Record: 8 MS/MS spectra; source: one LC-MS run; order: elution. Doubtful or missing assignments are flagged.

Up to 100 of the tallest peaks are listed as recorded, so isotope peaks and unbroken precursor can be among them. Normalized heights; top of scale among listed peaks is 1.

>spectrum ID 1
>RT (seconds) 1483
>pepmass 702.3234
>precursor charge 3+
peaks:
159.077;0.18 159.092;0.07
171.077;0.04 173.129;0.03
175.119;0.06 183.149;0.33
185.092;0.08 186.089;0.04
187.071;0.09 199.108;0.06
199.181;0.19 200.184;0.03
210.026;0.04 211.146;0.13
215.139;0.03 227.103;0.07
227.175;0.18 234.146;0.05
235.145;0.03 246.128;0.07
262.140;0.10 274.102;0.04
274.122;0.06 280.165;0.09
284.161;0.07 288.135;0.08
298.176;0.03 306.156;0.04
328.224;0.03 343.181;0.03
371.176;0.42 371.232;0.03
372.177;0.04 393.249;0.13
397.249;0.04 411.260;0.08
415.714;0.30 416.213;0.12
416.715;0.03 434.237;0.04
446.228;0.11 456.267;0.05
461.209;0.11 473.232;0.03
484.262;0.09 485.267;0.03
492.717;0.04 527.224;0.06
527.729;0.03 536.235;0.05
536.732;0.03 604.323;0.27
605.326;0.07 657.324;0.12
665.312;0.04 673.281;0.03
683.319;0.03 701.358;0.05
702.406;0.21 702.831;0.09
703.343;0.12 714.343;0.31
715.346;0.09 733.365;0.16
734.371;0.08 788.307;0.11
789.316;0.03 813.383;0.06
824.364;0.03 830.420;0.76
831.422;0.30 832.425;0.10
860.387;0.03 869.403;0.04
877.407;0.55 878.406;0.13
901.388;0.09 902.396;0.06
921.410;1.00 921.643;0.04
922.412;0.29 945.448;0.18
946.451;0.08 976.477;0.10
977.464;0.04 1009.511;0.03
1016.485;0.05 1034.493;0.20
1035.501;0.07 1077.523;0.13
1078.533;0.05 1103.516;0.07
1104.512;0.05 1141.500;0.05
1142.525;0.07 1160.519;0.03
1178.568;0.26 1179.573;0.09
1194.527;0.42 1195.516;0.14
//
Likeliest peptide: N(deam)ADNKEDLTSADPEGQIMR [90%]; NADN(deam)KEDLTSADPEGQIMR [10%]
Interpreted peaks for the first candidate:
175.119  y1
306.156  y2
604.323  y5
733.365  y6
830.420  y7
415.714  y7(2+)
945.448  y8
473.232  y8(2+)
1016.485  y9
1103.516  y10
187.071  b2
673.281  b6
788.307  b7
901.388  b8
1160.519  b11
813.383  y7-NH3
492.717  b9-H2O(2+)
536.235  b10-H2O(2+)
159.077  a2
274.102  a3
416.213  y7(2+) isotope
416.715  y7(2+) 2nd isotope
536.732  b10-H2O(2+) isotope
605.326  y5 isotope
734.371  y6 isotope
789.316  b7 isotope
831.422  y7 isotope
832.425  y7 2nd isotope
902.396  b8 isotope
946.451  y8 isotope
1104.512  y10 isotope

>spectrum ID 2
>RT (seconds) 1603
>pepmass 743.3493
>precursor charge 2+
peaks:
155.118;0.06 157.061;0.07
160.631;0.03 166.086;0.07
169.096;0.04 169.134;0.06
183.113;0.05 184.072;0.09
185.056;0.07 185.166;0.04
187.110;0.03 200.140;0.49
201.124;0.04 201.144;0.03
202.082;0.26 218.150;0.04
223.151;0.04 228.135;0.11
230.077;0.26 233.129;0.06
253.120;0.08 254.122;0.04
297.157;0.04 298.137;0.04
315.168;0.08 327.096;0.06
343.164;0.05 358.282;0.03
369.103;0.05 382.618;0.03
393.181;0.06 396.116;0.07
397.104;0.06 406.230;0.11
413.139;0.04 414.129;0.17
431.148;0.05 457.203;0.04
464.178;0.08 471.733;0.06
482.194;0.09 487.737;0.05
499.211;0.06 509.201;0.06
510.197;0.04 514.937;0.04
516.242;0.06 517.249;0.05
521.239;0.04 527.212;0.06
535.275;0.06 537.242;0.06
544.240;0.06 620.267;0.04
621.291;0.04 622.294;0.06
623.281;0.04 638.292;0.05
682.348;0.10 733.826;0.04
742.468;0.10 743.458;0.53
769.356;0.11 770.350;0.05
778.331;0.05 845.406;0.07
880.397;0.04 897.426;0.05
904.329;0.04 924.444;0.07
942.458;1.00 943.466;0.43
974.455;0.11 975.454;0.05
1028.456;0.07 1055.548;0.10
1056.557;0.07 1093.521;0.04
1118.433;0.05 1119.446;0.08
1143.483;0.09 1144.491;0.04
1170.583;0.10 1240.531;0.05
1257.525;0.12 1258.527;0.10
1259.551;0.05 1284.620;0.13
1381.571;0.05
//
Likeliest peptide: SNNN(deam)IPYFETSAK [55%]; SNN(deam)NIPYFETSAK [40%]
Interpreted peaks for the first candidate:
218.150  y2
406.230  y4
535.275  y5
682.348  y6
845.406  y7
942.458  y8
471.733  y8(2+)
1055.548  y9
1170.583  y10
1284.620  y11
202.082  b2
431.148  b4
544.240  b5
200.140  y2-H2O
201.124  y2-NH3
924.444  y8-H2O
184.072  b2-H2O
185.056  b2-NH3
413.139  b4-H2O
414.129  b4-NH3
527.212  b5-NH3
623.281  b6-H2O
516.242  a5
230.077  NN(deam) internal
343.164  NN(deam)I internal
457.203  NNN(deam)I internal
201.144  y2-H2O isotope
943.466  y8 isotope
1056.557  y9 isotope

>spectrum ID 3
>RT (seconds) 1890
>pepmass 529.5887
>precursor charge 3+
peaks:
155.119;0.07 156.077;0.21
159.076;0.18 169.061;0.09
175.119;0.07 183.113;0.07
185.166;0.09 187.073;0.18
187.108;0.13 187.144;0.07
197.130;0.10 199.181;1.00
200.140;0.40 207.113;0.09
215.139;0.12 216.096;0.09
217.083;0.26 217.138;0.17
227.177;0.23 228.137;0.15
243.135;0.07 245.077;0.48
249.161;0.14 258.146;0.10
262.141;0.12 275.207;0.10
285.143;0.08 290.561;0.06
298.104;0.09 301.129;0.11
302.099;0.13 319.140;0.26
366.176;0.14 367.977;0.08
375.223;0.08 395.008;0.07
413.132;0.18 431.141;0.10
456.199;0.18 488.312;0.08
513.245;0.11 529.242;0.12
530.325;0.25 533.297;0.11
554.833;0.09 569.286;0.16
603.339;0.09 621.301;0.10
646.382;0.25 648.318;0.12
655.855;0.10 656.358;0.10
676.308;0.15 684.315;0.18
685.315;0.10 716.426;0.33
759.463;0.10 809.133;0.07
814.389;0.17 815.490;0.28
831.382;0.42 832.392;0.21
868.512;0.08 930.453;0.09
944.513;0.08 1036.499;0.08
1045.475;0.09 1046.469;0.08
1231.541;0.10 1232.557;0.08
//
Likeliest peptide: IIEGEDVFDLHYH [99%]
Interpreted peaks:
156.077  y1
319.140  y2
456.199  y3
569.286  y4
285.143  y4(2+)
684.315  y5
831.382  y6
930.453  y7
1045.475  y8
1231.541  y10
227.177  b2
301.129  y2-H2O
199.181  a2
302.099  GED internal
366.176  DLH internal
431.141  EGED internal
513.245  FDLH internal
529.242  DLHY internal
685.315  y5 isotope
832.392  y6 isotope

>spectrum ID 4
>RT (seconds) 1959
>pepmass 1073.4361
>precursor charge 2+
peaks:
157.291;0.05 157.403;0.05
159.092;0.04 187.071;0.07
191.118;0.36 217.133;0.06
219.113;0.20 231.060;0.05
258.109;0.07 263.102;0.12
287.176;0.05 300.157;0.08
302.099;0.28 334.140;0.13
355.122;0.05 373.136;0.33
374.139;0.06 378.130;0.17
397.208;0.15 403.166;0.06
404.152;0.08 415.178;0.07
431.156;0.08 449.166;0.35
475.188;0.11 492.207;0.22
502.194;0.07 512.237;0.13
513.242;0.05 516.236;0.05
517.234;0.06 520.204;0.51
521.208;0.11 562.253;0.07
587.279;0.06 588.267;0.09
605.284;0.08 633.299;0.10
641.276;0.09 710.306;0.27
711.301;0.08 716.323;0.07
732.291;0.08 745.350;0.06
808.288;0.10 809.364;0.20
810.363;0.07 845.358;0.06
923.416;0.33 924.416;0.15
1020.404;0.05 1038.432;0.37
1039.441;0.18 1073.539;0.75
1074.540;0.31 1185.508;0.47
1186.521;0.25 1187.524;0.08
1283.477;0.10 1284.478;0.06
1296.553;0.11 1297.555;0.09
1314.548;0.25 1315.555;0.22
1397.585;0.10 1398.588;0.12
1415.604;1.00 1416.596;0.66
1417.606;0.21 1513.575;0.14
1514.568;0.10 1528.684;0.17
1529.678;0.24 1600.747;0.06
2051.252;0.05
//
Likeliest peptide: AFDDAITEFDNVS(ph)EDSYK [99%]
Interpreted peaks:
397.208  y3
512.237  y4
641.276  y5
1283.477  y10
1513.575  y12
219.113  b2
334.140  b3
449.166  b4
520.204  b5
710.306  y6-H3PO4
809.364  y7-H3PO4
923.416  y8-H3PO4
1038.432  y9-H3PO4
1185.508  y10-H3PO4
1314.548  y11-H3PO4
1415.604  y12-H3PO4
1528.684  y13-H3PO4
431.156  b4-H2O
502.194  b5-H2O
716.323  b7-H2O
845.358  b8-H2O
191.118  a2
492.207  a5
187.071  DA internal
231.060  DD internal
263.102  FD internal
300.157  DAI internal
302.099  DDA internal
378.130  FDD internal
513.242  y4 isotope
521.208  b5 isotope
810.363  y7-H3PO4 isotope
924.416  y8-H3PO4 isotope
1039.441  y9-H3PO4 isotope
1186.521  y10-H3PO4 isotope
1187.524  y10-H3PO4 2nd isotope
1284.478  y10 isotope
1315.555  y11-H3PO4 isotope
1416.596  y12-H3PO4 isotope
1417.606  y12-H3PO4 2nd isotope
1514.568  y12 isotope
1529.678  y13-H3PO4 isotope

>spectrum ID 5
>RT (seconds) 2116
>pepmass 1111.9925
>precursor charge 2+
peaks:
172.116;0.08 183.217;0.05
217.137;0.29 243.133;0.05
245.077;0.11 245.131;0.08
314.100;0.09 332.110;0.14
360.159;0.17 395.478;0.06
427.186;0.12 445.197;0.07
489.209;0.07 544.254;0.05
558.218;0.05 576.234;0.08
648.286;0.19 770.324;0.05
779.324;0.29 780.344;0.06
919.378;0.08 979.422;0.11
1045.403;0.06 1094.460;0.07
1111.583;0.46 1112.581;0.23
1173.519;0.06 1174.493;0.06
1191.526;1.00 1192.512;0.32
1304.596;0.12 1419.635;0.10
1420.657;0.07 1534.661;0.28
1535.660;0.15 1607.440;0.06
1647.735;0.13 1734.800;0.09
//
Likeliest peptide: MIDESIDDLPDSIMNEEEK [99%]
Interpreted peaks:
648.286  y5
779.324  y6
979.422  y8
1094.460  y9
1191.526  y10
1304.596  y11
1419.635  y12
1534.661  y13
1647.735  y14
1734.800  y15
245.131  b2
360.159  b3
489.209  b4
576.234  b5
919.378  b8
1173.519  y10-H2O
1174.493  y10-NH3
558.218  b5-H2O
217.137  a2
245.077  DE internal
314.100  DES-H2O internal
332.110  DES internal
1535.660  y13 isotope

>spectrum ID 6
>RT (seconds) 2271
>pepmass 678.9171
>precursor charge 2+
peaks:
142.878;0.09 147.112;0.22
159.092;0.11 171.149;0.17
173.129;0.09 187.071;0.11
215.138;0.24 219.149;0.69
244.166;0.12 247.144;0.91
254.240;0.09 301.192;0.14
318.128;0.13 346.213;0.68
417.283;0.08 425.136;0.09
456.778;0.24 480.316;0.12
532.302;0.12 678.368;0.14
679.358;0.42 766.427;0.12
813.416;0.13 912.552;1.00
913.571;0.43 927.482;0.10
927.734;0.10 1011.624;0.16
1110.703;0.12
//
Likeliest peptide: FVVVPGIIVQASK [85%]
Interpreted peaks:
147.112  y1
532.302  y5
912.552  y9
456.778  y9(2+)
1011.624  y10
1110.703  y11
247.144  b2
346.213  b3
219.149  a2
480.316  PGIIV internal

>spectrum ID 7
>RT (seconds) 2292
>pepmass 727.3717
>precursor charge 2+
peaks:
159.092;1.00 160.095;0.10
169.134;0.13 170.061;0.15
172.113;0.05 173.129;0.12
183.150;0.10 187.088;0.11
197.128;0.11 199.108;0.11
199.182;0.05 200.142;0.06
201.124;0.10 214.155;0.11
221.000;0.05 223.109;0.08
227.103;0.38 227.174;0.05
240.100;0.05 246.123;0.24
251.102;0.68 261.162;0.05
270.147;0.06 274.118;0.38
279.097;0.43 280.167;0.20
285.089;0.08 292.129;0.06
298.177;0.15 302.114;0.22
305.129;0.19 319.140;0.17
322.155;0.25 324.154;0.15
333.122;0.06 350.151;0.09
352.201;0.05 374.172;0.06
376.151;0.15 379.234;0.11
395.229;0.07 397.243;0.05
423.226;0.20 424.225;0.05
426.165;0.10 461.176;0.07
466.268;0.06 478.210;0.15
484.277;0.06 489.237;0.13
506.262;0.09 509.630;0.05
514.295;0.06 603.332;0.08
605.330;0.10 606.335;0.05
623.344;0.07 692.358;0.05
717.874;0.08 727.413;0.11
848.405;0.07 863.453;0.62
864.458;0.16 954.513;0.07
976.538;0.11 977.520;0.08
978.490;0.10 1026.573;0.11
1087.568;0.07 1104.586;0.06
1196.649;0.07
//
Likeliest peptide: WYQIPYDILDK [65%]
Interpreted peaks:
603.332  y5
863.453  y7
976.538  y8
1104.586  y9
350.151  b2
478.210  b3
423.226  y7-H2O(2+)
1087.568  y9-NH3
322.155  a2
376.151  PYD internal
489.237  IPYD internal
159.092  imm. W
160.095  imm. W isotope
864.458  y7 isotope

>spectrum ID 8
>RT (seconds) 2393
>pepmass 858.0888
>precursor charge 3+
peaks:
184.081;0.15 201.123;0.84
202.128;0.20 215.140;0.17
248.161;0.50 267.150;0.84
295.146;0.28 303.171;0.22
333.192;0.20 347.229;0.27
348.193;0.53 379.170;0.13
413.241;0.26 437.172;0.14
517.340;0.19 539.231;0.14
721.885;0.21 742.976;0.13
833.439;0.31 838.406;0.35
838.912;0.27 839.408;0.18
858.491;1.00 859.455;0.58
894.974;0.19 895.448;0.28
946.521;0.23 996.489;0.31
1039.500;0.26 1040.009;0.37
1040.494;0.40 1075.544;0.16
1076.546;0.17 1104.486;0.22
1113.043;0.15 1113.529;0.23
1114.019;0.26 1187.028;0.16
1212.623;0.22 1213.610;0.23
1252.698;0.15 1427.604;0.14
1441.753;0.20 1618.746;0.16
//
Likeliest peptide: SLFFSSDIGFC(cam)VHELSNN(deam)GIVTK [85%]; SLFFSSDIGFC(cam)VHELSN(deam)NGIVTK [10%]
Interpreted peaks for the first candidate:
248.161  y2
347.229  y3
517.340  y5
833.439  y8
946.521  y9
1212.623  y11
838.406  y15(2+)
1039.500  y19(2+)
1113.043  y20(2+)
201.123  b2
348.193  b3
1113.529  b20(2+)
267.150  FF-CO internal
295.146  FF internal
202.128  b2 isotope
838.912  y15(2+) isotope
839.408  y15(2+) 2nd isotope
1040.009  y19(2+) isotope

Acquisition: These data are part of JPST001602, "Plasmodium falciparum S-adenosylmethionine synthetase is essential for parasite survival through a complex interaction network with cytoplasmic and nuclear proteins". Conditions of this sample: organism: Plasmodium falciparum; strain: NF54; extract: streptavidin pull-down of biotinylated proteins; method: nanoLC-MS/MS Orbitrap Exploris 480 DDA positive mode. Proteins were subjected to digestion with trypsin. Precursor fragmentation: HCD.